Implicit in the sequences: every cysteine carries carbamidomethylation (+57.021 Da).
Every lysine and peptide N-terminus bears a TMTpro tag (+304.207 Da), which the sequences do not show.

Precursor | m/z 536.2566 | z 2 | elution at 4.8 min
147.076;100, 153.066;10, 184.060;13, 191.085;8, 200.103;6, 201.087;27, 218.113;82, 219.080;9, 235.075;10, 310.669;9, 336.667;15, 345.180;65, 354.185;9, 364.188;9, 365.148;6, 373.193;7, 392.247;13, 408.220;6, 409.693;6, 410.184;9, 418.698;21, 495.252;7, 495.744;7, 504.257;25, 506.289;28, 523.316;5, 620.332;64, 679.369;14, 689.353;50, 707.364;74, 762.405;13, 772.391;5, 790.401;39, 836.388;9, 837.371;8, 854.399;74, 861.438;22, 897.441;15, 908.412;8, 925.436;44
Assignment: SNNSM(+15.99)AQ (very high)
Mods: oxidation on M5
Formula: C35[13C]7H71N11[15N]2O17S
Calculated monoisotopic mass: 1070.4987 Da
Mass error: -0.1 ppm
Share of listed intensity explained: 77%
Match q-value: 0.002
From protein: Charged multivesicular body protein 2a (Chmp2a, Q9DB34)
Residues: 95-101
Precursor neutral mass: 1070.499 Da
Specificity: one end was not made by the enzyme
Peak assignments:
y1	147.08
y2	218.11
y3	365.15
b1	392.25
b2	506.29
b3	620.33
b4	707.36
b5	854.40
b6	925.44
y2-H2O	200.10
y2-NH3	201.09
b4-H2O	689.35
b5-CH4SO	790.40
b5-H2O	836.39
b5-NH3	837.37
b6-CH4SO	861.44
b6-NH3	908.41
a4	679.37
a6	897.44
precursor-CH4SO++	504.26
M(+15.99)A-CO internal	191.09
M(+15.99)A internal	219.08
SM(+15.99) internal	235.08

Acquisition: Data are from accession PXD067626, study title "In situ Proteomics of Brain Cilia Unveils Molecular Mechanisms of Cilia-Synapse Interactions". The specimen is from Mus musculus. Proximity biotinylation with an Arl13b-TurboID knock-in mouse was used to map the proteome of primary cilia in brain and compare it with kidney cilia. Streptavidin-enriched biotinylated proteins from TurboID and control tissues were quantified by multiplexed TMTpro proteomics after high-pH fractionation. Conditions of this sample: extract: streptavidin-enriched biotinylated proteins; fraction: fraction 3. The peptides result from digestion with trypsin. MS2 fragmentation method: HCD.